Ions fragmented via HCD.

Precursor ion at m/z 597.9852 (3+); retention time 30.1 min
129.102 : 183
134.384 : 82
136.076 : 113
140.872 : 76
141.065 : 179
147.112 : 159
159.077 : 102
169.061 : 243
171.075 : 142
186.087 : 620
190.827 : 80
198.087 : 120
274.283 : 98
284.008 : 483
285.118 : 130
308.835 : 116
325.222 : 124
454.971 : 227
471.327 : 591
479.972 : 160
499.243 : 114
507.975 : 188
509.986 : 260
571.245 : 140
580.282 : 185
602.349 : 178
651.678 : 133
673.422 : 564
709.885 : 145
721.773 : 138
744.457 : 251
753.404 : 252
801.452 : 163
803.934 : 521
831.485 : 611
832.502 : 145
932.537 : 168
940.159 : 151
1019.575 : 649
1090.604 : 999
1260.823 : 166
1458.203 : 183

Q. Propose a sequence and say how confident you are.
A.
#1 ANTSNTIASTSATTPVKK: 99%

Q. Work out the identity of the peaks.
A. y1 +K (147.112) | y4 +PVK (471.327) | y6 +TT (673.422) | y7 +A (744.457) | y8 +S (831.485) | y9 +T (932.537) | y10 +S (1019.575) | y11 +A (1090.604) | y12++ +I (602.349) | y14++ +NT (709.885) | y15++ +S (753.404) | y16++ +T (803.934) | b2 +AN (186.087) | y1-H2O (129.102) | b2-NH3 (169.061) | b6-H2O (571.245) | int. AS-H2O (141.065) | int. AS (159.077) | int. PVK (325.222)

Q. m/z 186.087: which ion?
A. Peak at m/z 186.087, assigned b2: the first 2 residues (AN), charge 1+.

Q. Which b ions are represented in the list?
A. b2.

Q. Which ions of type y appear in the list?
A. y1, y4, y6, y7, y8, y9, y10, y11, y12, y14, y15 and y16.